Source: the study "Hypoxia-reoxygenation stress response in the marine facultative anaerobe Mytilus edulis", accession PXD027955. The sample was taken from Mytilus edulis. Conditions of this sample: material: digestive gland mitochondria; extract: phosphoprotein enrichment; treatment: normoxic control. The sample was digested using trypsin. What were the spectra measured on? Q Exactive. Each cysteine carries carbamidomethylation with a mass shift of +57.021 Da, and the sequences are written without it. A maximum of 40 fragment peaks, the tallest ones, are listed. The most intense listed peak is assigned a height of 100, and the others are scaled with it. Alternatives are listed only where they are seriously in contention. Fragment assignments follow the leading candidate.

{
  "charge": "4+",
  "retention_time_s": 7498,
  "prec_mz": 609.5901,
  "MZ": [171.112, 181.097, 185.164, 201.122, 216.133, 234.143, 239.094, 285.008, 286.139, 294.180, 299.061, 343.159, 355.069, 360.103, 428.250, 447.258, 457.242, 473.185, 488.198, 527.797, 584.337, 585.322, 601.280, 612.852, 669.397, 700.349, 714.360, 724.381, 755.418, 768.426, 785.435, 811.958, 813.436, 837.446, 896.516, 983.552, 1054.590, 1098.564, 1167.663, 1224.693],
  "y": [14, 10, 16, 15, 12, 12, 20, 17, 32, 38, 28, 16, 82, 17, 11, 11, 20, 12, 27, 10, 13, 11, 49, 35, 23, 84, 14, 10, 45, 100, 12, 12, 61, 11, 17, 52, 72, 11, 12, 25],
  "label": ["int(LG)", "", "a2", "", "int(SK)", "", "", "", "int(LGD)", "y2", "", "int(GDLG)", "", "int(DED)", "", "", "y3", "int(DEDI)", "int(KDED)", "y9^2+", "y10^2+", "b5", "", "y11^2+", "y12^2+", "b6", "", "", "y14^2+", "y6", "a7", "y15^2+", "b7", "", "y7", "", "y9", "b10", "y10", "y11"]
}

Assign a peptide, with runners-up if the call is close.
1. VLKDEDILGDLGLASKPTLYFK (secure)

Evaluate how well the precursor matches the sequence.
A theoretical m/z of 609.5913 puts the error at -1.9 ppm.

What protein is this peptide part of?
very-long-chain enoyl-CoA reductase (MEDL_17053, A0A8S3R6L9), residues 55 to 76.